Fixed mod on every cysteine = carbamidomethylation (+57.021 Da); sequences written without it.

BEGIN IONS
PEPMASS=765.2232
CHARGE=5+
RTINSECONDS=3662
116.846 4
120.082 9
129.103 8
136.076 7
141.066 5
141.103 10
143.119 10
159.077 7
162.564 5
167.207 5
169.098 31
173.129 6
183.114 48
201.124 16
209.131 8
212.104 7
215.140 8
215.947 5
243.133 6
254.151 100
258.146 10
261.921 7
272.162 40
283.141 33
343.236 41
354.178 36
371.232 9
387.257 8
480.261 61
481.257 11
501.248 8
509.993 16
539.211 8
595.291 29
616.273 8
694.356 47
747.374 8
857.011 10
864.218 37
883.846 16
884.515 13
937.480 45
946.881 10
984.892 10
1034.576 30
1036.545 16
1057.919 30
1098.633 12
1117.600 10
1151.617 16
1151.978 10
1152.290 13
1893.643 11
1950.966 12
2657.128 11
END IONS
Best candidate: ISAVPANAFDSTPNLKGIFLRFNKLAVGSVVDSAFR - fairly confident, 90%
Mods: none
Share of listed intensity explained: 64%
Bonds covered: 9 of 35
Annotated peaks: 120.082 = imm(F), 141.066 = internal SA-H2O, 141.103 = internal PA-CO, 159.077 = internal SA, 169.098 = internal PA, 173.129 = a2, 183.114 = b2-H2O, 201.124 = b2, 212.104 = internal PN, 254.151 = b3-H2O, 258.146 = internal SAV, 272.162 = b3, 283.141 = internal PAN, 343.236 = a4, 354.178 = internal PANA, 371.232 = b4, 480.261 = y4, 501.248 = internal PANAF, 595.291 = y5, 616.273 = internal PANAFD, 694.356 = y6, 937.480 = y9, 1036.545 = y10, 1098.633 = y20++

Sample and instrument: Organism(s): Homo sapiens. The enzyme used for digestion was trypsin. Fragmented by HCD.